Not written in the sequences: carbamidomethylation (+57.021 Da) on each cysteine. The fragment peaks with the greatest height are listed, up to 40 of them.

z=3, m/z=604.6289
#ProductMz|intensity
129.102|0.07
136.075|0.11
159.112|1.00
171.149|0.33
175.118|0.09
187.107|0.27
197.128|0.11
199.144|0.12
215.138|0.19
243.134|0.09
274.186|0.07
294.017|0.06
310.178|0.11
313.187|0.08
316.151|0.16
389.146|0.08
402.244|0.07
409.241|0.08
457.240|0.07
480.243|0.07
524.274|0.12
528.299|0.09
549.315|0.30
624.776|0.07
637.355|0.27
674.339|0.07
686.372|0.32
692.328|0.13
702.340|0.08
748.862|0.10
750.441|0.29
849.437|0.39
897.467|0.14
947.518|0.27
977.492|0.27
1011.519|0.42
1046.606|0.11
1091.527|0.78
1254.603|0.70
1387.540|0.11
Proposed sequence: SVEIEYNQYHFQVR (confidence 0.99)
Modifications: none
Calculated mass: 1810.8638 Da
Precursor mass error: +0.6 ppm
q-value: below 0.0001
Observed mass: 1810.865 Da
Stretches of unproven order: S1-V2
Peak labels: 175.118 y1 | 274.186 y2 | 402.244 y3 | 549.315 y4 | 686.372 y5 | 849.437 y6 | 977.492 y7 | 1091.527 y8 | 1254.603 y9 | 692.328 y10 2+ | 748.862 y11 2+ | 187.107 b2 | 316.151 b3 | 159.112 a2 | 215.138 internal EI-CO | 243.134 internal EI | 136.075 immonium Y
Likely co-fragmented peptide: VVNM[+15.9949]IIDVYK (2+, m/z 605.33): 199.144 b2 | 310.178 y2 | 313.187 b3 | 409.241 y3 | 524.274 y4 | 637.355 y5 | 750.441 y6 | 897.467 y7 | 1011.519 y8

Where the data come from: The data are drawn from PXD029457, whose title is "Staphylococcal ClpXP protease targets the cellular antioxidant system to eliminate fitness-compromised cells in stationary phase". Sample from Staphylococcus aureus. Protease: trypsin. The spectra were recorded on Orbitrap Fusion Lumos.